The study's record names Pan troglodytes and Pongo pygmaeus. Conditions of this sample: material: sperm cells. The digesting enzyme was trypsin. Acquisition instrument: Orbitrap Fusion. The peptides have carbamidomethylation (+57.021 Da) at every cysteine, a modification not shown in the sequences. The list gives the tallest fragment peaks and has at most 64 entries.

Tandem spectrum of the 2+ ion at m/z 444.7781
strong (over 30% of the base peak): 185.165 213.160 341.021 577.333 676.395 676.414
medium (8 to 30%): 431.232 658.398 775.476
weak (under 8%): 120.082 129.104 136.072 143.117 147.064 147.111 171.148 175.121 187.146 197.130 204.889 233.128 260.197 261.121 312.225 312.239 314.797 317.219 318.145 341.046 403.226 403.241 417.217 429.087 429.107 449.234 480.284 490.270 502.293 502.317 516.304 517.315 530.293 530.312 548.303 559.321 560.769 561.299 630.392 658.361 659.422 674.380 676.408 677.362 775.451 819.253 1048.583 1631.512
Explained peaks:
147.11: y1
260.20: y2
317.22: y3
480.28: y4
577.33: y5
676.41: y6
775.48: y7
213.16: b2
312.23: b3
129.10: y1-18
185.17: a2
197.13: internal-VP
233.13: internal-PY-28
261.12: internal-PY
318.15: internal-PYG
431.23: internal-PYGL
Candidate sequences:
- LVVPYGLK (0.99)
Modifications: none
Theoretical neutral mass: 887.5480 Da
Precursor error: -7.2 ppm
Share of listed intensity explained: 55%
Neutral mass: 887.542 Da